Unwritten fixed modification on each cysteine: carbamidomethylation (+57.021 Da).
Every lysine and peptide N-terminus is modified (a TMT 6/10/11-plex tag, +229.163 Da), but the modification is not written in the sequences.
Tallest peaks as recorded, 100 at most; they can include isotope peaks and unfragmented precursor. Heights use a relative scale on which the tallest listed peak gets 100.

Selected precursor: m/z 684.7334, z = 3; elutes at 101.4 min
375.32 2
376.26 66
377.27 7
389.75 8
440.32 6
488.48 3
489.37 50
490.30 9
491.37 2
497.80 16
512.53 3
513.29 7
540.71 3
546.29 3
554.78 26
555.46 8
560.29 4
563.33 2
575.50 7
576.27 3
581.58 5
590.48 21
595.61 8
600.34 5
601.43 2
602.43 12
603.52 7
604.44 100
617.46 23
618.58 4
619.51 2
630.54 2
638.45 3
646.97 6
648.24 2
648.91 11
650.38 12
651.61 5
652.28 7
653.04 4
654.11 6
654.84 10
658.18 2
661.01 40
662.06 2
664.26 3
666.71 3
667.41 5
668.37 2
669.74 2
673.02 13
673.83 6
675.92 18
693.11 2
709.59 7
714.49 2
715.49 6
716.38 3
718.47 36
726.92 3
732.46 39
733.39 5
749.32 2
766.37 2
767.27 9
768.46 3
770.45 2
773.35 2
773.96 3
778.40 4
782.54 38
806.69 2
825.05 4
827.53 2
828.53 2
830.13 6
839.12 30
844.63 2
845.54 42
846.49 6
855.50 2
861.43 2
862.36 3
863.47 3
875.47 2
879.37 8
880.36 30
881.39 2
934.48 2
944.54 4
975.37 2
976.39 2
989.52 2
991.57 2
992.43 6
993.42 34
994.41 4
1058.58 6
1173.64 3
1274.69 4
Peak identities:
b9++: 604.44
y1: 376.26
y2: 489.37
y5: 845.54
b10++: 661.01
y4: 732.46
b12++: 782.54
b11++: 718.47
b13++: 839.12
b8++: 554.78
y3: 617.46
b7++: 497.80
b4: 650.38
y2 M+1: 490.30
b9-H2O++: 595.61
y1 M+1: 377.27
b3: 513.29
y5 M+1: 846.49
y7: 1058.58
y4 M+1: 733.39
y6: 944.54
y3 M+1: 618.58
b5: 778.40
y9: 1274.69
y8: 1173.64
y5-NH3: 828.53
y4-H2O: 714.49
y11++: 770.45
ID: AIVHQTDNVIDQLK
Probability: 99%
PTMs: only the fixed ones; Formula: C85[13C]8H156N22[15N]2O27; Calculated mass: 2051.1781 Da; Precursor error: +0.1 ppm; Intensity explained: 61%; Cleavages seen: 11 of 13; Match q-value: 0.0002; Protein match: Centrosomal protein of 290 kDa (CEP290, O15078); Taxon: Homo sapiens; Residues the ladder does not order: A1-V3

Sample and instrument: The sample comes from Homo sapiens. Experimental condition: run type: fraction series; strain: Jurkat; material: cells; health: T-cell acute lymphoblastic leukemia cell line; time: 4 hours; tmt channels: vehicle (DMSO) x3, ALV1 1 µM, ALV2 1 µM; fraction: 1. The sample was digested using trypsin. These are CID spectra acquired on Orbitrap Fusion Lumos. Fragment tolerance: 0.5 m/z.